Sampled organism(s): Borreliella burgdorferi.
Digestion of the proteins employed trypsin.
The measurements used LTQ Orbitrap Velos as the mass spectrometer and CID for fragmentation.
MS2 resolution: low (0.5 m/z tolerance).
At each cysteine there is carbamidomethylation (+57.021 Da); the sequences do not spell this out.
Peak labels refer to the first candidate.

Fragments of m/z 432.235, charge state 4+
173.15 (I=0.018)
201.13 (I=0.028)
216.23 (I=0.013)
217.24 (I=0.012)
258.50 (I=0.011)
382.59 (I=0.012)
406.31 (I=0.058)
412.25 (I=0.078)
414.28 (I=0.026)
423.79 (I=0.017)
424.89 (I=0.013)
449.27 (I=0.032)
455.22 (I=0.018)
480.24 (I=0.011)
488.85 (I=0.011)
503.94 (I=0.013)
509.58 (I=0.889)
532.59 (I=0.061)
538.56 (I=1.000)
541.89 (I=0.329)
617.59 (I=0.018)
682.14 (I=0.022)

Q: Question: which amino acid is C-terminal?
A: Arginine (R).

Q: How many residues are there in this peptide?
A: The peptide has 14 residues.

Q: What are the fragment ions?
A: y10^3+ (412.25), y11^2+ +E (682.14), y12^3+ +Y (509.58), y13^3+ +S (538.56), b2 +LS (201.13), b9^2+ (541.89)

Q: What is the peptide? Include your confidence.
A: LSYEEKQGFEIVKR - 99%